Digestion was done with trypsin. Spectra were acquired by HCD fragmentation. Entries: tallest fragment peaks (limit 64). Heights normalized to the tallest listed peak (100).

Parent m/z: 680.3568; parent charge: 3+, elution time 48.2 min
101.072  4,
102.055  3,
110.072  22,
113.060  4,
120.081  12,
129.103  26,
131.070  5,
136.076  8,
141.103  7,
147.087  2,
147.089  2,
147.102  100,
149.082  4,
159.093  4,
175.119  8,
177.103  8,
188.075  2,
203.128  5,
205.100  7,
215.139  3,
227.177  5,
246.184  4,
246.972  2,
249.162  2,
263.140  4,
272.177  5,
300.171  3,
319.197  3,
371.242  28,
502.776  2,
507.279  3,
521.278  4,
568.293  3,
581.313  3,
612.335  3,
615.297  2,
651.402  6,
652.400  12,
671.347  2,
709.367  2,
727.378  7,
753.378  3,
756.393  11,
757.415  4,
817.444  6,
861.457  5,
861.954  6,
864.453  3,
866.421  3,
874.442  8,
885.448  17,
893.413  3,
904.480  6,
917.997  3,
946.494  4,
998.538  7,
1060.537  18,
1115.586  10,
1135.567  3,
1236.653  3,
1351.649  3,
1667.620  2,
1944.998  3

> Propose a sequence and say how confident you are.
GFLKEDITHIEGNVDPVR - 99%

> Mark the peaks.
* 175.119 = y1 +R
* 371.242 = y3 +PV
* 756.393 = y7
* 885.448 = y8 +E
* 998.538 = y9 +I
* 1135.567 = y10 +H
* 568.293 = y10 2+
* 1236.653 = y11 +T
* 861.457 = y15 2+
* 917.997 = y16 2+ +L
* 612.335 = y16 3+
* 205.100 = b2 +GF
* 904.480 = b8
* 521.278 = b9 2+ +H
* 300.171 = b3-H2O
* 874.442 = b16-H2O 2+
* 177.103 = a2
* 102.055 = imm(E)
* 110.072 = imm(H)
* 120.081 = imm(F)
* 861.954 = y15 2+ isotope